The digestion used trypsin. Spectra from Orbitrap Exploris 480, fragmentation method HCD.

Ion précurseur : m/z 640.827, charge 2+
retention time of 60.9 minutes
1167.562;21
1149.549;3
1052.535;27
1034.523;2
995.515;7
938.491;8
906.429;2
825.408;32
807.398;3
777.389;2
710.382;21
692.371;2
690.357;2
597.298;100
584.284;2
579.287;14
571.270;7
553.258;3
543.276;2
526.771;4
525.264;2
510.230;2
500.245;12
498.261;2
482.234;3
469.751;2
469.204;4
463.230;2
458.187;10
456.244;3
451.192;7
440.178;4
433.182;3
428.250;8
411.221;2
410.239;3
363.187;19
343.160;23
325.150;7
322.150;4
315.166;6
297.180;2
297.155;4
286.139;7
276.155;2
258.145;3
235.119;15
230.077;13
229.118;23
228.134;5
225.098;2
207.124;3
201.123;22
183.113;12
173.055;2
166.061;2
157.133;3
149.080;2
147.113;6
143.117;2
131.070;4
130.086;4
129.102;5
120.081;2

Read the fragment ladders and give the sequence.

The precursor m/z of 640.827 at charge 2+ translates to a neutral mass of 1279.639 Da.

y ions in order from the C-terminus, measured from water plus a proton (19.018):
y1 147.113: +128.095 = K
y2 276.155: +129.042 = E
y3 363.187: +87.032 = S
y4 500.245: +137.058 = H
y5 597.298: +97.053 = P
y6 710.382: +113.084 = L/I
y7 825.408: +115.026 = D
y8 938.491: +113.083 = L/I
y9 995.515: +57.024 = G
y10 1052.535: +57.020 = G
y11 1167.562: +115.027 = D
From the last y ion to the whole peptide (MH+): 113.08 = L/I

We read the b series from the N-terminus, starting from a proton (1.007):
b2 229.118: +228.111 = a gap that may be D + L/I, or E + V, or M + P (this step gives no order)
b3 286.139: +57.021 = G
b4 343.160: +57.021 = G
b5 456.244: +113.084 = L/I
b6 571.270: +115.026 = D

Match: LDGGLDIPHSEK, calculated mass 1279.641 Da. Caveat: nothing in these steps tells L from I.

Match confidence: 0.99
Fragment assignments: 129.102 y1-H2O, 130.086 y1-NH3, 147.113 y1, 173.055 internal-DG, 201.123 a2, 207.124 internal-PH-CO, 225.098 internal-HS, 228.134 internal-GGL, 229.118 b2, 230.077 internal-DGG, 235.119 internal-PH, 258.145 a3, 276.155 y2, 286.139 b3, 315.166 a4, 322.150 internal-PHS, 325.150 b4-H2O, 343.160 b4, 363.187 y3, 428.250 a5, 451.192 internal-PHSE, 456.244 b5, 463.230 internal-DIPH, 469.751 y8²⁺, 482.234 y4-H2O, 498.261 y9²⁺, 500.245 y4, 526.771 y10²⁺, 543.276 a6, 553.258 b6-H2O, 571.270 b6, 579.287 y5-H2O, 584.284 y11²⁺, 597.298 y5, 692.371 y6-H2O, 710.382 y6, 807.398 y7-H2O, 825.408 y7, 938.491 y8, 995.515 y9, 1034.523 y10-H2O, 1052.535 y10, 1149.549 y11-H2O, 1167.562 y11